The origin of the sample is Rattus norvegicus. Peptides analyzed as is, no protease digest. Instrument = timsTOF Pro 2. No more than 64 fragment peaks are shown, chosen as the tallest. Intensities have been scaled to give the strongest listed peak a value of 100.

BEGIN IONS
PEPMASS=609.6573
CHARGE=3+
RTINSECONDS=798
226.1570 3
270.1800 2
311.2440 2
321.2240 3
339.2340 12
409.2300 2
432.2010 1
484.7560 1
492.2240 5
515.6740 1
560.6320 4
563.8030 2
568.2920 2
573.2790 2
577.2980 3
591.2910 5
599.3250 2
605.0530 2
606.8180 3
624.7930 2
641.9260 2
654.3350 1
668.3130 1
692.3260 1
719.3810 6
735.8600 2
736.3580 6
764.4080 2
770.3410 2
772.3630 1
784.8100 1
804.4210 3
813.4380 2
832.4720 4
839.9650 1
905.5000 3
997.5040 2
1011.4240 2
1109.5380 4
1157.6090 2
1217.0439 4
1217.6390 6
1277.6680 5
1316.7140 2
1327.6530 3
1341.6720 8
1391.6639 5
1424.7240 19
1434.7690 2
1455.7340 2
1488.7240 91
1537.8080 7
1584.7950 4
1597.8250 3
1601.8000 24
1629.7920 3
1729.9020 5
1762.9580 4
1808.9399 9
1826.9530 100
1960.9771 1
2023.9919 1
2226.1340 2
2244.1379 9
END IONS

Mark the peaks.
1826.9530  precursor
1488.7240  y13
1601.8000  y14
1424.7240  y13-CH4SO
339.2340  b3
1537.8080  y14-CH4SO
736.3580  y13-NH3(2+)
719.3810  y6
591.2910  y5
492.2240  y4
1729.9020  y15
1391.6639  y12
832.4720  y7
1584.7950  y14-NH3
577.2980  y15(3+)
226.1570  b2
321.2240  b3-H2O
1327.6530  y12-CH4SO
573.2790  y5-H2O
735.8600  y13-H2O(2+)
1157.6090  y10
311.2440  a3

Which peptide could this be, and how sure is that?
PKIPSM(ox)STHIKVKSEE (99%)